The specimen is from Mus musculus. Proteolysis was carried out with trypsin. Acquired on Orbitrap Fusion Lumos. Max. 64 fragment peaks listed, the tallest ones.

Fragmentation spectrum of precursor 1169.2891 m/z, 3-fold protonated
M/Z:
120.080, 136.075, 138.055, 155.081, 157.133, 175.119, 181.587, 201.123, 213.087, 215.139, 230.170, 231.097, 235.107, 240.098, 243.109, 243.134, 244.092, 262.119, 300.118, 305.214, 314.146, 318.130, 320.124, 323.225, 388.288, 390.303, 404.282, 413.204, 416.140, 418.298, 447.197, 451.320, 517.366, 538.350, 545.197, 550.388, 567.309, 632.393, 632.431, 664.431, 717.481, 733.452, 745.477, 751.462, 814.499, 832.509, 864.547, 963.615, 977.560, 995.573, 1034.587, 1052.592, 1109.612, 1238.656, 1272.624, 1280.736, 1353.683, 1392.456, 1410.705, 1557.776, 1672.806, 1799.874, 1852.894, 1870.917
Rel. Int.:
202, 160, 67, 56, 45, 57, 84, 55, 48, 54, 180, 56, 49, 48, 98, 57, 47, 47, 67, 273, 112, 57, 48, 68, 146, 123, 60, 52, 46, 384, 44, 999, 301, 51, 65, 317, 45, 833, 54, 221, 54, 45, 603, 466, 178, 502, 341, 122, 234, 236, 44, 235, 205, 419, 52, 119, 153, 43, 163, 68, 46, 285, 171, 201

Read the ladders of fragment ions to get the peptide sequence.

At charge 3+, a precursor m/z of 1169.2891 gives a neutral mass of 3504.845 Da.

We read the y series from the C-terminus, starting from water plus a proton (19.018):
y1 451.320: +432.302 = K(+304.21)
y2 550.388: +99.068 = V
y3 664.431: +114.043 = N
y4 751.462: +87.031 = S
y5 864.547: +113.085 = L/I
y6 963.615: +99.068 = V
y 1280.736: +317.121 = a gap that fits M + W (order open)
Between the last y ion and the whole peptide (MH+): 2225.12 = unidentified residues

b series, read from the N-terminus, starting from a proton (1.007):
b1 418.298: +417.291 = L/I with the terminal +304.21
b2 517.366: +99.068 = V
b3 632.393: +115.027 = D
b4 745.477: +113.084 = L/I
b5 832.509: +87.032 = S
b6 995.573: +163.064 = Y
b7 1052.592: +57.019 = G
b8 1109.612: +57.020 = G
b9 1238.656: +129.044 = E
b10 1353.683: +115.027 = perhaps D
b11 1410.705: +57.022 = G
b12 1557.776: +147.071 = F
b14 1799.874: +242.098 = a gap that fits N + Q (order open)
b15 1870.917: +71.043 = A

Given the precursor mass, the b ion at 1870.917 and the y ion at 1280.736 break bonds that are 355.21 apart: unidentified residues

Sequence with mass gaps: (+304.21)-LVDLSYGGE[gap 115.027]GF[gap 242.098]A[gap 355.21][gap 317.121]VLSNVK(+304.21). L stands for leucine or isoleucine, which have the same mass.

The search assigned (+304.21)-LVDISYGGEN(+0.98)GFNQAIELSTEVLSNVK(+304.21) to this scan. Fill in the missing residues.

The gap of 115.027 is N(+0.98), calculated 115.027.
The gap of 242.098 is NQ, calculated 242.102.
The gap of 355.21 is IEL, calculated 355.211.
The gap of 317.121 is STE, calculated 317.122.
Total: 3504.848 Da calculated, 3504.845 Da from the precursor.

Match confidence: 99%
Peaks accounted for: y1 (451.320); y2 (550.388); y3 (664.431); y4 (751.462); y5 (864.547); y6 (963.615); y9 (1280.736); b1 (418.298); b2 (517.366); b3 (632.393); b4 (745.477); b5 (832.509); b6 (995.573); b7 (1052.592); b8 (1109.612); b9 (1238.656); b10 (1353.683); b11 (1410.705); b12 (1557.776); b14 (1799.874); b15 (1870.917); y4-H2O (733.452); b5-H2O (814.499); b6-H2O (977.560); b7-H2O (1034.587); b15-H2O (1852.894); a1 (390.303); a4 (717.481); internal IS (201.123); internal TE-H2O (213.087); internal IE-CO (215.139); internal TE (231.097); internal NQ (243.109); internal IE (243.134); internal GGE (244.092); internal FN (262.119); internal STE-H2O (300.118); internal NQA (314.146); internal STE (318.130); internal N(+0.98)GF (320.124); internal GFNQ (447.197); immonium F (120.080); immonium Y (136.075); cleaved tag (305.214)